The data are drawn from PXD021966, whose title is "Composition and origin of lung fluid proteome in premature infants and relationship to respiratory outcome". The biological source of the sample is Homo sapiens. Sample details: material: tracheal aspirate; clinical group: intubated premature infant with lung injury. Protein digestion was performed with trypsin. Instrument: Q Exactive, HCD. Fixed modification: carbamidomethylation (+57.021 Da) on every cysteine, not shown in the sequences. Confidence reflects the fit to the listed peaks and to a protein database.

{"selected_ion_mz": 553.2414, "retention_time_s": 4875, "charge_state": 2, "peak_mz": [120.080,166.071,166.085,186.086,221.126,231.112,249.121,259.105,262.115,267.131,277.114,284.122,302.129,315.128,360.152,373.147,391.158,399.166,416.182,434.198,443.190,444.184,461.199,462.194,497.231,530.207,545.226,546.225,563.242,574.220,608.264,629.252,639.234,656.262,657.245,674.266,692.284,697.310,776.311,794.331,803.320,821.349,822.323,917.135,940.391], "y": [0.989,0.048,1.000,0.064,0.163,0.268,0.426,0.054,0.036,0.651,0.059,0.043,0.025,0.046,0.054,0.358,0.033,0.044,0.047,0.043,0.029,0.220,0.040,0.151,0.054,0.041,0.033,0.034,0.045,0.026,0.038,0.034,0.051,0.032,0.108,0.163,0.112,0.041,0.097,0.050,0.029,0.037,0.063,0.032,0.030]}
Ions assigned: 120.08 immonium F; 166.09 y1; 186.09 int. NA; 249.12 a2; 259.11 b2-H2O; 262.12 int. FN; 267.13 y2; 277.11 b2; 284.12 int. AET-H2O; 302.13 int. AET; 315.13 int. NAE; 373.15 b3-H2O; 391.16 b3; 434.20 a4; 444.18 b4-H2O; 462.19 b4; 497.23 y4-H2O; 674.27 b6-H2O; 692.28 b6; 697.31 y6-H2O; 822.32 b7-NH3; 940.39 b8
Candidate: EFNAETFTF - near certain
Theoretical neutral mass: 1104.4764 Da | Cleavages seen: 6 of 8 | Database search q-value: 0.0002 | From protein: Albumin (ALB, P02768) | Residues: 525-533 | Neutral mass: 1104.468 Da | Termini: one end was not made by the enzyme